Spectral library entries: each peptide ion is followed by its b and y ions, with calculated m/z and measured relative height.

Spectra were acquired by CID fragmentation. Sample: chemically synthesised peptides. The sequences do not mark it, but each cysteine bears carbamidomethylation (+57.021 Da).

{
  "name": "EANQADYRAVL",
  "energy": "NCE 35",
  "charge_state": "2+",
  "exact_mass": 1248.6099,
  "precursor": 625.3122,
  "ions": [[559.765,999,"b10^2+"],[510.231,689,"b9^2+"],[560.791,539,"y10^2+"],[736.399,220,"y6"],[1019.454,220,"b9"],[807.436,200,"y7"],[458.309,100,"y4"],[525.272,80,"y9^2+"],[948.417,70,"b8"],[514.226,60,"b5"],[231.170,50,"y2"],[1118.522,50,"b10"],[443.188,40,"b4"],[792.316,40,"b7"],[935.495,40,"y8"],[474.712,30,"b8^2+"],[302.207,20,"y3"],[315.130,20,"b3"],[468.251,20,"y8^2+"],[1049.537,20,"y9"]]
}

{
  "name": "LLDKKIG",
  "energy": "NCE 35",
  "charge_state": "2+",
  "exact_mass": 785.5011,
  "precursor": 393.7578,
  "ions": [[560.340,999,"y5"],[356.242,390,"b6^2+"],[337.216,360,"y6^2+"],[342.202,270,"b3"],[227.175,230,"b2"],[445.313,190,"y4"],[673.424,160,"y6"],[598.392,140,"b5"],[317.218,90,"y3"],[280.674,70,"y5^2+"],[189.123,60,"y2"],[470.297,30,"b4"],[299.700,10,"b5^2+"]]
}

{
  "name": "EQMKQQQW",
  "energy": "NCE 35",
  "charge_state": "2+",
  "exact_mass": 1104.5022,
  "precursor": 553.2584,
  "ions": [[205.097,999,"y1"],[333.156,681,"y2"],[451.213,590,"b7^2+"],[717.368,545,"y5"],[901.420,500,"b7"],[773.361,363,"b6"],[848.408,363,"y6"],[517.244,318,"b4"],[461.214,227,"y3"],[589.273,227,"y4"],[424.708,182,"y6^2+"],[258.108,136,"b2"],[387.184,136,"b6^2+"],[488.737,91,"y7^2+"],[645.302,91,"b5"],[389.149,45,"b3"]]
}

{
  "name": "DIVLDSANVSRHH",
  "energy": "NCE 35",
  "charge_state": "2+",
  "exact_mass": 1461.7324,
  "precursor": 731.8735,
  "ions": [[1307.670,999,"b12"],[907.449,799,"y8"],[674.360,529,"y12^2+"],[1170.611,529,"b11"],[1022.476,519,"y9"],[617.818,509,"y11^2+"],[536.269,470,"y4"],[568.284,370,"y10^2+"],[328.187,350,"b3"],[454.228,320,"y8^2+"],[749.380,310,"y6"],[1135.560,270,"y10"],[714.367,230,"b7"],[820.417,210,"y7"],[927.478,170,"b9"],[635.337,160,"y5"],[654.339,160,"b12^2+"],[511.742,140,"y9^2+"],[229.118,130,"b2"],[1234.629,130,"y11"],[449.237,100,"y3"],[441.271,80,"b4"],[556.298,80,"b5"],[643.330,80,"b6"],[293.136,50,"y2"],[828.410,50,"b8"],[1014.510,30,"b10"],[375.194,20,"y6^2+"],[410.712,20,"y7^2+"]]
}

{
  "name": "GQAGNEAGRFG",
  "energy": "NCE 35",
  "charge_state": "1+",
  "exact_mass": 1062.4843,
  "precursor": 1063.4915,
  "ions": [[507.267,999,"y5"],[841.391,999,"b9"],[807.374,420,"y8"],[988.460,390,"b10"],[878.411,300,"y9"],[1006.470,200,"y10"],[636.310,170,"y6"],[436.230,100,"y4"],[750.353,100,"y7"],[557.231,90,"b6"],[628.269,60,"b7"],[379.209,50,"y3"],[428.189,30,"b5"],[685.290,10,"b8"]]
}

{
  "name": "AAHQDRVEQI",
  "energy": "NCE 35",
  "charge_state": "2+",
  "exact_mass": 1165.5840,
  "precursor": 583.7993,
  "ions": [[518.252,999,"b9^2+"],[512.762,822,"y8^2+"],[548.281,242,"y9^2+"],[887.458,210,"y7"],[907.438,193,"b8"],[280.140,97,"b3"],[444.233,97,"y7^2+"],[523.226,97,"b5"],[778.395,97,"b7"],[488.271,81,"y4"],[759.400,81,"y6"],[262.117,64,"b5^2+"],[644.373,64,"y5"],[408.199,48,"b4"],[679.327,48,"b6"],[260.160,32,"y2"],[389.203,32,"y3"],[454.223,32,"b8^2+"],[1035.497,32,"b9"],[380.203,16,"y6^2+"]]
}